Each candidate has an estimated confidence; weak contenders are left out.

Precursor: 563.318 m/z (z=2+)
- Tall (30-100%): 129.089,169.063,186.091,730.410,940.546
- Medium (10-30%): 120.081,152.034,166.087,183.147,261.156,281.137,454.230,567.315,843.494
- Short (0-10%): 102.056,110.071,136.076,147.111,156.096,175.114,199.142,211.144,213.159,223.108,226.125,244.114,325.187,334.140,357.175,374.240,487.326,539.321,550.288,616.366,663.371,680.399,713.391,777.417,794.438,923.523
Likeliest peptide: GQPLNELLNK
Assignment confidence: 99%
Runners-up: nothing close
Monoisotopic mass: 1124.6190 Da
Bonds covered: 8 of 9
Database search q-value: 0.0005
Precursor neutral mass: 1124.621 Da
Explained peaks:
imm. E 102.06
y1 147.11
b2-NH3 169.06
internal-PL 211.14
y2 261.16
internal-PLN 325.19
internal-LNE 357.18
y3 374.24
internal-PLNE 454.23
y4 487.33
internal-PLNEL 567.32
y5 616.37
internal-PLNELL 680.40
y6-NH3 713.39
y6 730.41
y7 843.49
y8-NH3 923.52
y8 940.55

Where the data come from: Proteolytic enzyme: trypsin.